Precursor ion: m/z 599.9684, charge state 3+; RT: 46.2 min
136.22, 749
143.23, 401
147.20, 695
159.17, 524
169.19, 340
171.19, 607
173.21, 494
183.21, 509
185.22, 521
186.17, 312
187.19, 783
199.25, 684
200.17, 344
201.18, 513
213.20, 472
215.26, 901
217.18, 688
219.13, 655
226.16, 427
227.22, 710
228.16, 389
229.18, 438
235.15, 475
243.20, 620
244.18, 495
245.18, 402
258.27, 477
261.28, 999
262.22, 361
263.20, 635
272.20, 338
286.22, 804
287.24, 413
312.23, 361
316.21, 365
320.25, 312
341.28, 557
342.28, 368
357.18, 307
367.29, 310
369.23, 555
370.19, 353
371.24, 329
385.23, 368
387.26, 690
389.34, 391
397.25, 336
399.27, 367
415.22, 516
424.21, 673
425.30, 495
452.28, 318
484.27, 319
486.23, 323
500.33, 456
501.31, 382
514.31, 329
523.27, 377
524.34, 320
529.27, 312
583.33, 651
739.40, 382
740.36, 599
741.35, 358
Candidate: LEDGIVFDGLTDVYNK
Reliability: strong, 90%
Monoisotopic mass: 1796.8832 Da | Error: +0.1 ppm | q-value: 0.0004 | Taxon: Apis mellifera | Order not shown by the fragments: L1-E2, D3-G4, I5-L10, T11-D12
Fragment matches: 147.20: y1 | 261.28: y2 | 424.21: y3 | 523.27: y4 | 739.40: y6 | 243.20: b2 | 415.22: b4 | 136.22: Imm-Y

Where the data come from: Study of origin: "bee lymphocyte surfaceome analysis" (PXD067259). The biological material was derived from Apis mellifera. Digestion enzyme: trypsin. Acquired on Orbitrap Exploris 240 with HCD. Fragment m/z values are accurate only to about 0.5.